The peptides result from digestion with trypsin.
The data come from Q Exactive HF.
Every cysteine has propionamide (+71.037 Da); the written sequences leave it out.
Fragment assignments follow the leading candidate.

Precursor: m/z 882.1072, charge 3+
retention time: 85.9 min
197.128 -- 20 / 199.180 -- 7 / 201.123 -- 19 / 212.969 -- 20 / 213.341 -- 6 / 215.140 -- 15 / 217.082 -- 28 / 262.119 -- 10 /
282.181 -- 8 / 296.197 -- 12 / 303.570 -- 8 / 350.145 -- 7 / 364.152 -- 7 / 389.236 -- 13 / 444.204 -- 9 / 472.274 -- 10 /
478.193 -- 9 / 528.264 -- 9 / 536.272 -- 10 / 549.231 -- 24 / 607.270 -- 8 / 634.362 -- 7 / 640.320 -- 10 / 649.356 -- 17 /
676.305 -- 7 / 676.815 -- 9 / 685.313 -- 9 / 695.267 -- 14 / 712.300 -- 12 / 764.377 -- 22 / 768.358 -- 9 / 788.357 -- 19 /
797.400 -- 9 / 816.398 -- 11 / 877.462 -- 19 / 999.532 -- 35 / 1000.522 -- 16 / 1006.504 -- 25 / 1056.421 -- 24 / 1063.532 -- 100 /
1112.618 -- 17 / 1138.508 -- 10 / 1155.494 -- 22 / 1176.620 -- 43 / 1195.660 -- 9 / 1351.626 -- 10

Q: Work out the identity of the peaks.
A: IT-H2O internal (197.128), TV internal (201.123), IT internal (215.140), b2 (217.082), FN internal (262.119), b3 (364.152), y3 (389.236), y4-CH4SO (472.274), b4 (478.193), y4 (536.272), b5 (549.231), y5 (649.356), b6-NH3 (695.267), b6 (712.300), y6 (764.377), y7 (877.462), y9-CH4SO (999.532), y8 (1006.504), b9 (1056.421), y9 (1063.532), y10-CH4SO (1112.618), b10 (1155.494), y10 (1176.620), b12-H2O (1351.626)

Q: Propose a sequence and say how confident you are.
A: SEFNAYSQEVITVLGEIDLM(+15.99)LEK
Match probability: 99%

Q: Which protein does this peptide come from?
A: Aldehyde dehydrogenase (ALDH3A2, A0A3Q1LV44), residues 52 to 74.

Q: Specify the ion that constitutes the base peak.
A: The peak at m/z 1063.532 is assigned to y9, which represents the last 9 residues (GEIDLMLEK), charge 1+.

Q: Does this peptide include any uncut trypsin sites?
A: Missed sites: 0.